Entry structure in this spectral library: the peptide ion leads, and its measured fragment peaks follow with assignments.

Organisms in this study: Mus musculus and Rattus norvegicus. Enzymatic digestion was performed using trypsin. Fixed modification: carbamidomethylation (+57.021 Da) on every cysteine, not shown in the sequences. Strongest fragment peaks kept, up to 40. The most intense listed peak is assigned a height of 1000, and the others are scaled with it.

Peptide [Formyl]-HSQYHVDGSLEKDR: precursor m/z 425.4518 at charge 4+
-----
(919.45 | 114) y8
(547.28 | 403) y4
(544.21 | 107) b4
(529.27 | 142) y4-18
(526.20 | 95) b4-18
(520.21 | 174) b9^2+
(516.22 | 107) a4
(511.21 | 283) b9-18^2+
(506.22 | 136)
(502.20 | 124)
(497.21 | 144)
(476.70 | 129) b8^2+
(460.22 | 140) y8^2+
(421.20 | 106) p-17^4+
(420.95 | 107) p-18^4+
(418.70 | 91)
(418.24 | 552) y3
(402.71 | 109) y7^2+
(391.66 | 98)
(383.15 | 122)
(382.66 | 105)
(381.15 | 139) b3
(368.66 | 143)
(365.99 | 155)
(360.15 | 186)
(327.14 | 266)
(318.14 | 123) b8^3+
(307.00 | 93)
(290.14 | 241) y2
(265.14 | 114) y4-18^2+
(264.99 | 611)
(211.94 | 126)
(201.11 | 98) y3-17^2+
(199.18 | 139)
(175.12 | 520) y1
(166.06 | 237) b1
(136.08 | 165) Y immonium
(129.10 | 300)
(110.07 | 1000) H immonium
(102.06 | 276) E immonium
-----
Conf.: highly likely, 85%